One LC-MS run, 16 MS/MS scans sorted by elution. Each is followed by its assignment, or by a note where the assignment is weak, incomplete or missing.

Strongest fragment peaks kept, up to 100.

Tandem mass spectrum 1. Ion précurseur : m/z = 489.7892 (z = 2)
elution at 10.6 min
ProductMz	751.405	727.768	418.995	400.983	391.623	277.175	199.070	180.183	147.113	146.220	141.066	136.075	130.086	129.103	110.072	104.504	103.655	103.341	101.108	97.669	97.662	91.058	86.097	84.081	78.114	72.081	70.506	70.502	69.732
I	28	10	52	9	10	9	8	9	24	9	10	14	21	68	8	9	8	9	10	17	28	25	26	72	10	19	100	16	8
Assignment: not identified
Observed mass: 977.564 Da

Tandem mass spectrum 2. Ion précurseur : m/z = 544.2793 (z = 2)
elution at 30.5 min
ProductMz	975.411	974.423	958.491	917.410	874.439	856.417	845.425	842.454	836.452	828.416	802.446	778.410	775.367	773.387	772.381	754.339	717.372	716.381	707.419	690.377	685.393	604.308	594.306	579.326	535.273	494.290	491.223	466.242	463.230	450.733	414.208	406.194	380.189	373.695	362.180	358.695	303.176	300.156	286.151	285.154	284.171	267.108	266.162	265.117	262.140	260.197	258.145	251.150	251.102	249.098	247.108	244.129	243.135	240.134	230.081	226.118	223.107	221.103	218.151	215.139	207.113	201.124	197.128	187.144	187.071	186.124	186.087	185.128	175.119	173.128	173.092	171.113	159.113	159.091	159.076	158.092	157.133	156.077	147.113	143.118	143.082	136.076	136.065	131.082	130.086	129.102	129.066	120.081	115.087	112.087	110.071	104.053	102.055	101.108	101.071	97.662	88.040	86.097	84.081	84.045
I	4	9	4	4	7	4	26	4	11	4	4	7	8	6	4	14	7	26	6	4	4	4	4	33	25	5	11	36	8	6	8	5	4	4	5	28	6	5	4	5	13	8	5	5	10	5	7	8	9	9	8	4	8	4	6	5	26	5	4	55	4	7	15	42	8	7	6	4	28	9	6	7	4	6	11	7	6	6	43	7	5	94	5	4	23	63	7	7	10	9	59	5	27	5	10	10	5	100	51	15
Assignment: EIEHLYQR
Confidence: 0.95
Calculated mass: 1086.5458 Da; Precursor mass error: -1.6 ppm; Observed mass: 1086.544 Da
Fragment matches: [(84.045, "immonium E-H2O"), (86.097, "immonium L/I"), (101.071, "immonium Q"), (102.055, "a1"), (110.071, "immonium H"), (112.087, "immonium R-NH3"), (136.076, "immonium Y"), (158.092, "y1-NH3"), (175.119, "y1"), (215.139, "a2"), (243.135, "b2"), (249.098, "int. EH-H2O"), (251.150, "int. HL"), (267.108, "int. EH"), (286.151, "y2-NH3"), (303.176, "y2"), (358.695, "y5++"), (362.180, "int. IEH-H2O"), (380.189, "int. IEH"), (414.208, "y6-H2O++"), (466.242, "y3"), (491.223, "b4-H2O"), (535.273, "p-H2O++"), (579.326, "y4"), (604.308, "b5-H2O"), (716.381, "y5"), (845.425, "y6")]

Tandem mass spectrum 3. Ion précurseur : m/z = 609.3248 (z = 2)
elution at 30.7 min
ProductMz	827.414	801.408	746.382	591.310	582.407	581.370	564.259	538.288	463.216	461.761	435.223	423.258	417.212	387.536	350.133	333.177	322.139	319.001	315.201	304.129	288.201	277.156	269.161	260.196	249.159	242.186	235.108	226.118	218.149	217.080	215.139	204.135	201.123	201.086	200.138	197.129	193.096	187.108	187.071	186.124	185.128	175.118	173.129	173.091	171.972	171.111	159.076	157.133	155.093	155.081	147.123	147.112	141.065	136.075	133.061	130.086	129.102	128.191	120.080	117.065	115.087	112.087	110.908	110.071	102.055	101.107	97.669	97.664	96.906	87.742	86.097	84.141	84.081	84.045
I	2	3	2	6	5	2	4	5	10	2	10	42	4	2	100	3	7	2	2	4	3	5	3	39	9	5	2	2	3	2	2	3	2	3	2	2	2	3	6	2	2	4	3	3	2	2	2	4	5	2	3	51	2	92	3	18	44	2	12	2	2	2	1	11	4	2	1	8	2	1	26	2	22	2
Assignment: no reliable match
Observed mass: 1216.635 Da

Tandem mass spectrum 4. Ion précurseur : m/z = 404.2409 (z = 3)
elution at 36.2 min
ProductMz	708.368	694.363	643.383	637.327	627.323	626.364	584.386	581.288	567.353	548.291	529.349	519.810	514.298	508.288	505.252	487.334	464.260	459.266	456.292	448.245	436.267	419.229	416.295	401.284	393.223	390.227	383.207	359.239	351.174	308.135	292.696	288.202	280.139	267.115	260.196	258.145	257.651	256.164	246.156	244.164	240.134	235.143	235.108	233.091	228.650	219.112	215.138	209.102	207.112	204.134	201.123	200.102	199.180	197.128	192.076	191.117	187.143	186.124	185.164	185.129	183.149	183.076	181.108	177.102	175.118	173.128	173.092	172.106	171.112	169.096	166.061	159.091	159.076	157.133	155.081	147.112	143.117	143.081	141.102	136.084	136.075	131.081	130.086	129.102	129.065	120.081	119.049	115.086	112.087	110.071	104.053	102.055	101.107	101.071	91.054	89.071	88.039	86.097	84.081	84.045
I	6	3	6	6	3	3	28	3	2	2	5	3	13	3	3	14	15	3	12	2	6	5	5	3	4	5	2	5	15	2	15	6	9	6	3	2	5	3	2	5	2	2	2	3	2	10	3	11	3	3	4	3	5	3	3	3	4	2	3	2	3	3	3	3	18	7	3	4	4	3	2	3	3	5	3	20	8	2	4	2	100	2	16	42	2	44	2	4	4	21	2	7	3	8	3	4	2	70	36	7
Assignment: AHAALYPALRK
Confidence: 0.90
Calculated mass: 1209.6982 Da; Precursor mass error: +2.2 ppm; Observed mass: 1209.701 Da
Fragment matches: [(84.081, "immonium K-NH3"), (86.097, "immonium L/I"), (101.107, "immonium K"), (110.071, "immonium H"), (112.087, "immonium R-NH3"), (115.086, "int. AA-CO"), (129.102, "y1-H2O"), (130.086, "y1-NH3"), (136.075, "immonium Y"), (141.102, "int. PA-CO"), (143.081, "int. AA"), (147.112, "y1"), (157.133, "int. AL-CO"), (169.096, "int. PA"), (181.108, "a2"), (185.129, "int. AL"), (209.102, "b2"), (256.164, "int. AAL"), (280.139, "b3"), (292.696, "y5++"), (351.174, "b4"), (393.223, "int. HAAL"), (416.295, "y3"), (419.229, "int. AALY"), (436.267, "a5"), (464.260, "b5"), (487.334, "y4"), (567.353, "y5-NH3"), (584.386, "y5"), (627.323, "b6")]

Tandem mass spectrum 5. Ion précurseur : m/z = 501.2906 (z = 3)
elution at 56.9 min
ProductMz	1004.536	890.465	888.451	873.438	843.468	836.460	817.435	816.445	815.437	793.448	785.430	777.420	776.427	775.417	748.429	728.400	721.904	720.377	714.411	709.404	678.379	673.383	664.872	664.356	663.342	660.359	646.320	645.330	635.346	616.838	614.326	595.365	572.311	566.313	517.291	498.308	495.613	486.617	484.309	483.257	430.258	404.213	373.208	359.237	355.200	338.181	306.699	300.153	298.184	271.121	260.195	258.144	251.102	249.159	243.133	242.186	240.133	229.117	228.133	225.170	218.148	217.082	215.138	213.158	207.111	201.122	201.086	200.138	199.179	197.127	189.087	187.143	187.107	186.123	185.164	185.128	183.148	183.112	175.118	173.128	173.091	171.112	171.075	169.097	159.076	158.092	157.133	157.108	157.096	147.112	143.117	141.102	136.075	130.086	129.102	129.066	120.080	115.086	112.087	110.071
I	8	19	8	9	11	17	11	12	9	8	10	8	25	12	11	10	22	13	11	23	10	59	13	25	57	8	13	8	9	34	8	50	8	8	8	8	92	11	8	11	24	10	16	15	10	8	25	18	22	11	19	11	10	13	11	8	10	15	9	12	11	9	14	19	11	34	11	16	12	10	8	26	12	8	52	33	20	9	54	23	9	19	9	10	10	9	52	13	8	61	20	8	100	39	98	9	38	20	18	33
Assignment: RITEYLNPRIAR
Confidence: 0.95
Calculated mass: 1500.8525 Da; Precursor mass error: -1.7 ppm; Observed mass: 1500.850 Da
Fragment matches: [(112.087, "immonium R-NH3"), (136.075, "immonium Y"), (157.108, "y1-H2O"), (158.092, "y1-NH3"), (175.118, "y1"), (186.123, "b3++"), (298.184, "y5-NH3++"), (306.699, "y5++"), (359.237, "y3"), (483.257, "b4-NH3"), (495.613, "p-NH3+++"), (498.308, "y4-NH3"), (566.313, "y9++"), (572.311, "b9++"), (595.365, "y5-NH3"), (616.838, "y10++"), (635.346, "a5"), (645.330, "b5-H2O"), (646.320, "b5-NH3"), (663.342, "b5"), (664.872, "y11-NH3++"), (673.383, "y11++"), (709.404, "y6-NH3"), (748.429, "a6"), (776.427, "b6"), (873.438, "b7-NH3"), (890.465, "b7")]

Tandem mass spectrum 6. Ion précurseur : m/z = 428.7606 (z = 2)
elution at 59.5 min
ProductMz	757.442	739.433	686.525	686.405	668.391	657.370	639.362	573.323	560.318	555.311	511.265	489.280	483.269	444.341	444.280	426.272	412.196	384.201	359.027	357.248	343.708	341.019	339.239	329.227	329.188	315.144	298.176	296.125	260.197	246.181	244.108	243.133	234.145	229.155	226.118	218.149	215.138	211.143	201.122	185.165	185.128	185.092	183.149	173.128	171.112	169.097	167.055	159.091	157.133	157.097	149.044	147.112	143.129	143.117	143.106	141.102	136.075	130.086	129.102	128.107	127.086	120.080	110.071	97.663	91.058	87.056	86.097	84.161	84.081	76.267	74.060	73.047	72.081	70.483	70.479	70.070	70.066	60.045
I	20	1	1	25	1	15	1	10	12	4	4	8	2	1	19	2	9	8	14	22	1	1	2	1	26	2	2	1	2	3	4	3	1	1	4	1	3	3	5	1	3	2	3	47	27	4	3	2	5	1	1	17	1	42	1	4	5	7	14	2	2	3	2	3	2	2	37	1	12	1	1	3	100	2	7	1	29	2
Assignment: VALESPLK
Confidence: 0.99
Calculated mass: 855.5066 Da; Precursor mass error: +0.1 ppm; Observed mass: 855.507 Da
Fragment matches: [(60.045, "immonium S"), (70.066, "immonium P"), (72.081, "immonium V"), (84.081, "immonium K-NH3"), (86.097, "immonium L/I"), (129.102, "y1-H2O"), (130.086, "y1-NH3"), (143.117, "a2"), (147.112, "y1"), (157.097, "int. SP-CO"), (157.133, "int. AL-CO"), (171.112, "b2"), (183.149, "int. PL-CO"), (185.092, "int. SP"), (185.128, "int. AL"), (211.143, "int. PL"), (215.138, "int. LE-CO"), (243.133, "int. LE"), (260.197, "y2"), (298.176, "int. SPL"), (339.239, "y3-H2O"), (343.708, "y6++"), (357.248, "y3"), (426.272, "y4-H2O"), (444.280, "y4"), (555.311, "y5-H2O"), (573.323, "y5"), (668.391, "y6-H2O"), (686.405, "y6"), (739.433, "y7-H2O"), (757.442, "y7")]

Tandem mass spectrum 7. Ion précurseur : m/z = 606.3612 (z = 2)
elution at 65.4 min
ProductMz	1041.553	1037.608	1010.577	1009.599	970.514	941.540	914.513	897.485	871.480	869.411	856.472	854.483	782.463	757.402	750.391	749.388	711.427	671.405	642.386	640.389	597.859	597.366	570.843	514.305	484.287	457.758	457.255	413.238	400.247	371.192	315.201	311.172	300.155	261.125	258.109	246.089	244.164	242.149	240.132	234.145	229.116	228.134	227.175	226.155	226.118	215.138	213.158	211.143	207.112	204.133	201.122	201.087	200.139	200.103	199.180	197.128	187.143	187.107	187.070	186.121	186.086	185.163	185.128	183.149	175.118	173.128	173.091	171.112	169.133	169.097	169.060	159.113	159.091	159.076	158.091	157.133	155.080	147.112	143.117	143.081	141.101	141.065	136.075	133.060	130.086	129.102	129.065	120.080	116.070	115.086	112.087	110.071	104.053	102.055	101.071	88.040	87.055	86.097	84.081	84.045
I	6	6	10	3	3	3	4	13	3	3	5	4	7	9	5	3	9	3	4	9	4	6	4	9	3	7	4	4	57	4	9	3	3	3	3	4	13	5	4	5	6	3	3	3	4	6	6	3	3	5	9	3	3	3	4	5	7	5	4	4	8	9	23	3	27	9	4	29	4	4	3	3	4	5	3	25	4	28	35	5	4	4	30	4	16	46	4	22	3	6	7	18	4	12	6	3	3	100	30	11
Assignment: ALLDAAGVRVAR
Confidence: 0.55
Observed mass: 1210.708 Da
Fragment matches: [(86.097, "immonium L/I"), (88.040, "immonium D"), (112.087, "immonium R-NH3"), (157.133, "a2"), (158.091, "y1-NH3"), (175.118, "y1"), (185.128, "b2"), (200.103, "int. AAG"), (228.134, "int. AGV"), (258.109, "int. DAA"), (300.155, "int. LDA"), (371.192, "int. LDAA"), (400.247, "y8++"), (413.238, "b4"), (457.758, "y9++"), (514.305, "y10++"), (570.843, "y11++"), (640.389, "y6-NH3"), (711.427, "y7-NH3"), (782.463, "y8-NH3"), (897.485, "y9-NH3"), (914.513, "y9"), (1010.577, "y10-NH3"), (1037.608, "b11")]

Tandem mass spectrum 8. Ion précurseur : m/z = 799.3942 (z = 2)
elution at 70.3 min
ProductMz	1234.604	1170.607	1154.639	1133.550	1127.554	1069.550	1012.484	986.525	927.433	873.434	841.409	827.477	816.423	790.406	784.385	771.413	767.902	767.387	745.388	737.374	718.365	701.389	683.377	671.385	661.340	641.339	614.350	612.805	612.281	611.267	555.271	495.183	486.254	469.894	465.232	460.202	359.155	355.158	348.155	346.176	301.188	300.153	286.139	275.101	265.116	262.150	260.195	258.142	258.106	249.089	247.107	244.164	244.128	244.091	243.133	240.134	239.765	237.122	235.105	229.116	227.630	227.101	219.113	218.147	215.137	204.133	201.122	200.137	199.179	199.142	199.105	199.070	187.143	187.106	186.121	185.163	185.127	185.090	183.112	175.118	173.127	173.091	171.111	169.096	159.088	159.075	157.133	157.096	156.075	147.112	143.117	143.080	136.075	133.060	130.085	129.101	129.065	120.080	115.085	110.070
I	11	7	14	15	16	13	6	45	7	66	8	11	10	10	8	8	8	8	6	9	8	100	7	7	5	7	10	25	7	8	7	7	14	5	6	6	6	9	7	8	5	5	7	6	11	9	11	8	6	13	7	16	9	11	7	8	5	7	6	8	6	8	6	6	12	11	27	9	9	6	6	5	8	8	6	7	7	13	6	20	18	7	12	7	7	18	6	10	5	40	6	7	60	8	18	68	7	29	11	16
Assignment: unassigned
Observed mass: 1596.774 Da

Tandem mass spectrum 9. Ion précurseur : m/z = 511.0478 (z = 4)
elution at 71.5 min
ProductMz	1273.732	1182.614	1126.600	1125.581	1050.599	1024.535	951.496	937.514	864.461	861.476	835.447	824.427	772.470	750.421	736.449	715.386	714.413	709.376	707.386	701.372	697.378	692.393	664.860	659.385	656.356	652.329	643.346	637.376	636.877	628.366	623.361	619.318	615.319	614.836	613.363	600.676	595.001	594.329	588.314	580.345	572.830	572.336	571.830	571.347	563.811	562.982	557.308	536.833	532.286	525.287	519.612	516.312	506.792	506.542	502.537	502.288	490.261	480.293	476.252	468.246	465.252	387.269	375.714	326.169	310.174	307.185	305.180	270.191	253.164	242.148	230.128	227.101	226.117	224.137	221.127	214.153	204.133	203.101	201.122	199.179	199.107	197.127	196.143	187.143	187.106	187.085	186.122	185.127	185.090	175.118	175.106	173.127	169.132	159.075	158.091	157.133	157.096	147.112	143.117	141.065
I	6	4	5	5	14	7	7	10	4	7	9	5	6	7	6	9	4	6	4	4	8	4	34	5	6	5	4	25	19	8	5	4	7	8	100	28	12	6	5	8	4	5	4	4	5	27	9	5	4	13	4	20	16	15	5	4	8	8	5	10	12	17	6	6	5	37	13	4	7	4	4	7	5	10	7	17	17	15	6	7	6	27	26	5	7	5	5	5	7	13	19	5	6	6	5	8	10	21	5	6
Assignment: QIILRPQQISNHPEVIR
Confidence: 0.99
Calculated mass: 2040.1592 Da; Precursor mass error: +1.4 ppm; Observed mass: 2040.162 Da
Fragment matches: [(158.091, "y1-NH3"), (173.127, "int. IS-CO"), (175.118, "y1"), (199.107, "int. PE-CO"), (201.122, "int. IS"), (214.153, "a2"), (224.137, "b2-H2O"), (226.117, "int. PQ"), (227.101, "int. PE"), (242.148, "b2"), (270.191, "y2-H2O"), (307.185, "y5++"), (326.169, "int. PEV"), (375.714, "y6++"), (387.269, "y3"), (476.252, "y8++"), (480.293, "b8-H2O++"), (506.542, "p-H2O++++"), (506.792, "p-NH3++++"), (516.312, "y4"), (525.287, "y13+++"), (536.833, "b9-H2O++"), (562.982, "y14+++"), (580.345, "b10-H2O++"), (588.314, "y10-NH3++"), (600.676, "y15+++"), (613.363, "y5"), (709.376, "y12++"), (750.421, "y6"), (864.461, "y7"), (951.496, "y8"), (1273.732, "b11-H2O")]

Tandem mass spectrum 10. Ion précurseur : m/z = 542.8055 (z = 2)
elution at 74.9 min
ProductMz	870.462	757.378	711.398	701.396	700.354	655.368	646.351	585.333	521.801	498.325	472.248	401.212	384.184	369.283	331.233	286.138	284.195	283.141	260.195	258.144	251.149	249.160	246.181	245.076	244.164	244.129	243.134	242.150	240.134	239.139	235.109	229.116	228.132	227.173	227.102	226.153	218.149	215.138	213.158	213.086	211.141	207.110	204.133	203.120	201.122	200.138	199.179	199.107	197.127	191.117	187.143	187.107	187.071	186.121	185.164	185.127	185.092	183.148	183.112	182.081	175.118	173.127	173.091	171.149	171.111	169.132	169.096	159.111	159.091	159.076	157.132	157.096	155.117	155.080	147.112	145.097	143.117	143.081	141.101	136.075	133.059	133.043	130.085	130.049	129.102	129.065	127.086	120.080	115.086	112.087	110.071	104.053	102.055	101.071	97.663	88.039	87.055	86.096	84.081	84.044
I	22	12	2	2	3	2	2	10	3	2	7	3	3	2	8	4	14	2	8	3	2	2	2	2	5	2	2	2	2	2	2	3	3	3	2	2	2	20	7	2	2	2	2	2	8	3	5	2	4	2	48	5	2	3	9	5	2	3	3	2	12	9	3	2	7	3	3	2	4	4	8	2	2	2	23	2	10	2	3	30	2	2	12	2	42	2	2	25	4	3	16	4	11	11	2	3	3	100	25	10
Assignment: TILGDIAPER
Confidence: 0.90
Calculated mass: 1083.5924 Da; Precursor mass error: +3.7 ppm; Observed mass: 1083.596 Da
Fragment matches: [(84.044, "immonium E-H2O"), (86.096, "immonium L/I"), (88.039, "immonium D"), (102.055, "immonium E"), (112.087, "immonium R-NH3"), (175.118, "y1"), (187.143, "a2"), (197.127, "b2-H2O"), (215.138, "b2"), (284.195, "int. ILG"), (286.138, "int. LGD"), (384.184, "y3-NH3"), (401.212, "y3"), (472.248, "y4"), (585.333, "y5"), (700.354, "y6"), (757.378, "y7"), (870.462, "y8")]

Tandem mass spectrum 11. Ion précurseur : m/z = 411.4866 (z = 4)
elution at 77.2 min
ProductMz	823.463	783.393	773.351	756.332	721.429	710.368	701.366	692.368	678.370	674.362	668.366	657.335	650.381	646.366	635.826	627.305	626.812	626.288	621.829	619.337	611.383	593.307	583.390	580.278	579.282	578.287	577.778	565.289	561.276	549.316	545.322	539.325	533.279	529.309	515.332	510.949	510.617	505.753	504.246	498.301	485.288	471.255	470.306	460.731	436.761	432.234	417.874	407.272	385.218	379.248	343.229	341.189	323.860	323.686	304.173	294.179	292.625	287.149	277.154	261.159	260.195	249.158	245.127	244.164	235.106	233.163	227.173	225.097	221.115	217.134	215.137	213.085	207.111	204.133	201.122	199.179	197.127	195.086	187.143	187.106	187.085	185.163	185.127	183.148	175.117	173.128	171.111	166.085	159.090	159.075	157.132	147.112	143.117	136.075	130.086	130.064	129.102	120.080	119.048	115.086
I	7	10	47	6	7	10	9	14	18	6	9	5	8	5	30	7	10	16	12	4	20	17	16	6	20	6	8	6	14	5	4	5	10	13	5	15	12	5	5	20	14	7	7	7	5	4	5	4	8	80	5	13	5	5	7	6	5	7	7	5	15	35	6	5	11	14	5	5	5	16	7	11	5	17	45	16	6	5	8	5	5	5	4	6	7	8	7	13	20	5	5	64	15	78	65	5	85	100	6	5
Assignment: no peptide assigned
Observed mass: 1641.917 Da

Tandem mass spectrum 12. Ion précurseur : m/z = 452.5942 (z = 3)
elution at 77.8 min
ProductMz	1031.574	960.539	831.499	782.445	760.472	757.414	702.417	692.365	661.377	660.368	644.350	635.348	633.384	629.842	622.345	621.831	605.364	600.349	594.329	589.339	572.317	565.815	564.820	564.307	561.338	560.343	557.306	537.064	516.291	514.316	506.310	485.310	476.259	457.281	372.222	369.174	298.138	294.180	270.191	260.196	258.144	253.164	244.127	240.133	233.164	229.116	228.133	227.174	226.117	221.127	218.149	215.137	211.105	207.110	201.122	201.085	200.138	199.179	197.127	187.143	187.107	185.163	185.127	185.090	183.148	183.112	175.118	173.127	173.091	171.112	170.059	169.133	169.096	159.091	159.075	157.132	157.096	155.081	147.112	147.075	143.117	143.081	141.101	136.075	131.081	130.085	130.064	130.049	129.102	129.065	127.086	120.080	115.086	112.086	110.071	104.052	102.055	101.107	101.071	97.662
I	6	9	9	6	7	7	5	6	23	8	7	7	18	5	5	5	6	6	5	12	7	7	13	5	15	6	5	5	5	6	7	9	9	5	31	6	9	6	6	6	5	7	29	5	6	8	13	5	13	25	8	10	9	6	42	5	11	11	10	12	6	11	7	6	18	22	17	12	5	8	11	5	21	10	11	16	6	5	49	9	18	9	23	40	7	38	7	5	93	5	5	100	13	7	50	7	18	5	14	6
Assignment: INPAEAFKLPQK
Confidence: 0.98
Calculated mass: 1354.7609 Da; Precursor mass error: -0.1 ppm; Observed mass: 1354.761 Da
Fragment matches: [(101.071, "immonium Q"), (101.107, "immonium K"), (102.055, "immonium E"), (120.080, "immonium F"), (129.102, "y1-H2O"), (130.085, "y1-NH3"), (147.112, "y1"), (200.138, "a2"), (211.105, "b2-NH3"), (228.133, "b2"), (258.144, "y2-NH3"), (298.138, "int. PAE"), (369.174, "int. PAEA"), (372.222, "y3"), (485.310, "y4"), (516.291, "y9++"), (564.820, "y10++"), (621.831, "y11++"), (760.472, "y6"), (831.499, "y7"), (960.539, "y8"), (1031.574, "y9")]

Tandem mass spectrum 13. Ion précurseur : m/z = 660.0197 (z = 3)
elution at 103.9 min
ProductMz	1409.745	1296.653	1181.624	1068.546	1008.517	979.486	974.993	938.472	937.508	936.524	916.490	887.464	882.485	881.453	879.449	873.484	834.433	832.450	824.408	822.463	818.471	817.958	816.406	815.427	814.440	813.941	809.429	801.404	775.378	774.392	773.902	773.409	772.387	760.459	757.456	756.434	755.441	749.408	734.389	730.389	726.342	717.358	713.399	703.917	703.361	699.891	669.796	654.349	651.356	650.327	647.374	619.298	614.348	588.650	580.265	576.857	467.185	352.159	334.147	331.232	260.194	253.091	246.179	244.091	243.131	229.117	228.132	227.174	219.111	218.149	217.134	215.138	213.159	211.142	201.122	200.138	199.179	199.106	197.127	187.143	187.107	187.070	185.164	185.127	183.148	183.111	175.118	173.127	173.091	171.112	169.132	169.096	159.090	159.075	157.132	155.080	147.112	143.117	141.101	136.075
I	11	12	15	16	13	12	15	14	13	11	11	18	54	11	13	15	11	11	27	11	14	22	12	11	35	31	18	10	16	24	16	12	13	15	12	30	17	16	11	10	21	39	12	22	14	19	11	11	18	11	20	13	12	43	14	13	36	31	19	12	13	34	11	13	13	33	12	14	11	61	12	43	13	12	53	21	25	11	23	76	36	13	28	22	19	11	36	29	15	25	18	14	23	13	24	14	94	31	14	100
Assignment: DVHDIMDEAGVRIPVIAK
Confidence: 0.98
Calculated mass: 1977.0353 Da; Precursor mass error: +1.0 ppm; Observed mass: 1977.037 Da
Fragment matches: [(147.112, "y1"), (187.107, "a2"), (200.138, "y2-H2O"), (201.122, "y2-NH3"), (218.149, "y2"), (228.132, "int. AGV"), (331.232, "y3"), (334.147, "b3-H2O"), (352.159, "b3"), (467.185, "b4"), (576.857, "y11++"), (580.265, "b5"), (588.650, "y16+++"), (654.349, "p-NH3+++"), (669.796, "b12++"), (699.891, "y13++"), (726.342, "b13++"), (756.434, "y14++"), (813.941, "y15++"), (814.440, "y15++ 13C"), (824.408, "b15++"), (882.485, "y16++")]

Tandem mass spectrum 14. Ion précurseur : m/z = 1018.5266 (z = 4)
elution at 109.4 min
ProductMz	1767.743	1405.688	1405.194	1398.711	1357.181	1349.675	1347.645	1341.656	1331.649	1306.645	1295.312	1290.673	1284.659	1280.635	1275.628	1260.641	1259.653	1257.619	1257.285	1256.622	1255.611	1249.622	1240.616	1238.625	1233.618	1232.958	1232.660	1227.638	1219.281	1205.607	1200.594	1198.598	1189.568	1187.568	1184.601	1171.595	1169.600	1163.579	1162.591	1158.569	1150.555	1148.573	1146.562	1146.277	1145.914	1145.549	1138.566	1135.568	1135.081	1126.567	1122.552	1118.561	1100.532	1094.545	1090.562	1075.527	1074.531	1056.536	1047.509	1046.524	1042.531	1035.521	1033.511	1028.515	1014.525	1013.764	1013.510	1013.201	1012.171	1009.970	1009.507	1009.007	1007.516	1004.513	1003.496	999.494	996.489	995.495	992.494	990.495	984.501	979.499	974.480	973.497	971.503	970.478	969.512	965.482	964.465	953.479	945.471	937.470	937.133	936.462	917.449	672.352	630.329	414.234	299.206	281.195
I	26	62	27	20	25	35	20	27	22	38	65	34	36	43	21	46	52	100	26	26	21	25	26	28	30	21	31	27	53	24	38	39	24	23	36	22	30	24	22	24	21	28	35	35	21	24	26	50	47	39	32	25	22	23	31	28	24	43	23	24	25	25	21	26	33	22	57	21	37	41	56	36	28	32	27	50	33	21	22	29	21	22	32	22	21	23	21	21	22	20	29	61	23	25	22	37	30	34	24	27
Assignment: none found
Observed mass: 4070.077 Da

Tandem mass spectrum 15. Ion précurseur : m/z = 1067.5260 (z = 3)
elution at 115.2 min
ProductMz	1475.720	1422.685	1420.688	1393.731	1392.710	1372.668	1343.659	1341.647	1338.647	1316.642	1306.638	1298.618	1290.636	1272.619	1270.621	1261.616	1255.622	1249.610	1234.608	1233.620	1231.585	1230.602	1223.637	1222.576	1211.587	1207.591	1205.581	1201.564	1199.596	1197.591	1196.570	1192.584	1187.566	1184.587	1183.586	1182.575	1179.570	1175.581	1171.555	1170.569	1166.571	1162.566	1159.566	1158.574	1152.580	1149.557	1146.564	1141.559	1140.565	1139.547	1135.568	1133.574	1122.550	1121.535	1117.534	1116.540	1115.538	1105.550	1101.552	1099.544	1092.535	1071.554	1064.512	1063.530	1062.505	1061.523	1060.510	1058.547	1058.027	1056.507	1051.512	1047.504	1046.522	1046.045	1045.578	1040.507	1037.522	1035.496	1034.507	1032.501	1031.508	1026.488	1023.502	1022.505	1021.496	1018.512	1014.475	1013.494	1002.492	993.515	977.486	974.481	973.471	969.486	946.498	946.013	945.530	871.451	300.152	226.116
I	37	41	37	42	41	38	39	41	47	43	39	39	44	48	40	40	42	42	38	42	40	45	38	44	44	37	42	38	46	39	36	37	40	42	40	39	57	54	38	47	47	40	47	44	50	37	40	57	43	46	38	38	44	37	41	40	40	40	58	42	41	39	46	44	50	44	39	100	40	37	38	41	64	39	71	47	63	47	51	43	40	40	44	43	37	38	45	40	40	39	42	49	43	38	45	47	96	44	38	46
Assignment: not identified
Observed mass: 3199.556 Da

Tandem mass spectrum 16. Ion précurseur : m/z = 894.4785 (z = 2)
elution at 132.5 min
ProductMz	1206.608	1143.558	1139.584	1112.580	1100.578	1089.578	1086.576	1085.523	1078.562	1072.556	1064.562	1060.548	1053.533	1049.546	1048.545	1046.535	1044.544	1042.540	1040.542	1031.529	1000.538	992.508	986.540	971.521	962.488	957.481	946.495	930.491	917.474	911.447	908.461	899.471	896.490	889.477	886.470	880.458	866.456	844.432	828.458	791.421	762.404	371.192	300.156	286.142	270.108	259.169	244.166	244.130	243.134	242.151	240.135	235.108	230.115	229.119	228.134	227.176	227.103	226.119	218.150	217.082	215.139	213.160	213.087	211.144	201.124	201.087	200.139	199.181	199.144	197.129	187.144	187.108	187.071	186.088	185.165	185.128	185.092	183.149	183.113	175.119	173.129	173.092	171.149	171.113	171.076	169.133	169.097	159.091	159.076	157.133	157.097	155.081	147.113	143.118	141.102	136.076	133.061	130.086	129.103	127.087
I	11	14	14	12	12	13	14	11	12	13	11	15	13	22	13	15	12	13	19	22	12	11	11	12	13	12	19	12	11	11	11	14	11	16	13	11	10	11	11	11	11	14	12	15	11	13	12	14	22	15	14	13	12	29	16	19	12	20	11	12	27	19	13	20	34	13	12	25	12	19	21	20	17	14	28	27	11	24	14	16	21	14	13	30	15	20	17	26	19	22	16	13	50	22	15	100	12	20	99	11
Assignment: unassigned
Observed mass: 1786.942 Da

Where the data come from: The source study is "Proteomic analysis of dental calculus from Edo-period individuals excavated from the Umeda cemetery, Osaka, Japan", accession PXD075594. Calculus (<10 mg) decalcified with EDTA (Tryps-IN protocol); EDTA supernatant and washed pellet fractions digested with trypsin and Lys-C, C18 StageTip cleanup; LC-MS/MS on Orbitrap Q Exactive Plus. Sample conditions: organism: Homo sapiens; material: dental calculus (archaeological). Digestion of the proteins employed trypsin. The fragmentation method was HCD, and the measurements were made on Q Exactive Plus.